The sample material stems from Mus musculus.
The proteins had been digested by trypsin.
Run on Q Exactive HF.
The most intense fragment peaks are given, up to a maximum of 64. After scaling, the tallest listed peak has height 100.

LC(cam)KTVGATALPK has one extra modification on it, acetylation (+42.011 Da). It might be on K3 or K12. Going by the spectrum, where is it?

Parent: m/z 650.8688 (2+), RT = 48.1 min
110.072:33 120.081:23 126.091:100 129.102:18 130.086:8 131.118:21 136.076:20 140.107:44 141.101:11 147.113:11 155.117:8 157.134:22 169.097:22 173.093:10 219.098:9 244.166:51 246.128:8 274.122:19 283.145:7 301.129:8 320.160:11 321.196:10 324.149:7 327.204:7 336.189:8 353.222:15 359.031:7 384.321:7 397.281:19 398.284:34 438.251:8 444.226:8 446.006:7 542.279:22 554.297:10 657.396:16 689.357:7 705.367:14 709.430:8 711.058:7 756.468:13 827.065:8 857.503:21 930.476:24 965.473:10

Site: K3. Peptide: LC(cam)K(ac)TVGATALPK. A modification at K3 accounts for y(2) at 244.166, y(7) at 657.396 and y(9) at 857.503, whereas one at K12 does not.

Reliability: confident, 99%
Identified fragments: {"147.113": "y(1)", "244.166": "y(2)", "657.396": "y(7)", "756.468": "y(8)", "857.503": "y(9)", "274.122": "b(2)", "444.226": "b(3)", "129.102": "y(1)-H2O", "130.086": "y(1)-NH3", "246.128": "a(2)", "126.091": "imm. K(ac)-NH3"}